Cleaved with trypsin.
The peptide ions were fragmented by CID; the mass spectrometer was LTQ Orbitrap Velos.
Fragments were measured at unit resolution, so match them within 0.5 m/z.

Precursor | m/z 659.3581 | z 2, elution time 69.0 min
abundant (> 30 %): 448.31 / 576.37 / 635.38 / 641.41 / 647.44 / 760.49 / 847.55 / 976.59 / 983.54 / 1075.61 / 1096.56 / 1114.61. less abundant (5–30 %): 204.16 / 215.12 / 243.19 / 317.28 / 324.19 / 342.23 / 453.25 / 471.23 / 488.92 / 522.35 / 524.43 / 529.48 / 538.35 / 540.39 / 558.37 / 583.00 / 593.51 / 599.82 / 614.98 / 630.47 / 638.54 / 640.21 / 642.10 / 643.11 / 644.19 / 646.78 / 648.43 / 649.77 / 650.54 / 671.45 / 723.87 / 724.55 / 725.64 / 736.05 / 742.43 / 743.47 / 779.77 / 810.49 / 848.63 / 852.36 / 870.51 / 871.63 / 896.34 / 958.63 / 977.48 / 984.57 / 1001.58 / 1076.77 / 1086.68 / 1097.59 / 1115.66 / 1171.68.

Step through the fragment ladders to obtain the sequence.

The precursor, m/z 659.3581 with charge state 2+, has neutral mass 1316.702 Da.

y series | from C-terminus | start H2O + H+ (19.018):
y2 204.16: +185.14 = maybe A + N, or G + K/Q; order not shown
y3 317.28: +113.12 = L/I
y4 448.31: +131.03 = M
y5 576.37: +128.06 = K/Q
y6 647.44: +71.07 = A
y7 760.49: +113.05 = L/I
y8 847.55: +87.06 = S
y9 976.59: +129.04 = E
y10 1075.61: +99.02 = V
Last y ion to whole peptide (MH+): 242.10 = maybe E + L/I, or K/Q + N; order not shown

b ions in order from the N-terminus, measured from a proton (1.007):
b2 243.19: +242.18 = maybe E + L/I, or K/Q + N; order not shown
b3 342.23: +99.04 = V
b4 471.23: +129.00 = E
b5 558.37: +87.14 = S
b6 671.45: +113.08 = L/I
b7 742.43: +70.98 = A
b8 870.51: +128.08 = K/Q
b9 1001.58: +131.07 = M
b10 1114.61: +113.03 = L/I
b11 1171.68: +57.07 = G
From the final b ion to the whole peptide (MH+ minus water): 128.02 = K/Q

Sequence with mass gaps: <gap 242.18>VESLA(K/Q)MLG(K/Q). L stands for leucine or isoleucine, which have the same mass.

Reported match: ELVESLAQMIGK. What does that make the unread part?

Gap 242.18 -> EL (242.127)
The whole peptide comes to 1316.701 Da, against 1316.702 measured.

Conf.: 0.99
Fragment assignments: 204.16 is y2, 317.28 is y3, 448.31 is y4, 576.37 is y5, 647.44 is y6, 760.49 is y7, 847.55 is y8, 976.59 is y9, 488.92 is y9 2+, 1075.61 is y10, 538.35 is y10 2+, 243.19 is b2, 342.23 is b3, 471.23 is b4, 558.37 is b5, 671.45 is b6, 742.43 is b7, 870.51 is b8, 1001.58 is b9, 1114.61 is b10, 1171.68 is b11, 630.47 is y6-NH3, 958.63 is y9-H2O, 529.48 is y10-H2O 2+, 453.25 is b4-H2O, 540.39 is b5-H2O, 852.36 is b8-H2O, 983.54 is b9-H2O, 1096.56 is b10-H2O, 215.12 is a2, 1086.68 is a10, 324.19 is b3-H2O or y6 2+, 650.54 is parent-H2O 2+, 648.43 is y6 M+1, 848.63 is y8 M+1, 871.63 is b8 M+1, 977.48 is y9 M+1, 1076.77 is y10 M+1, 1115.66 is b10 M+1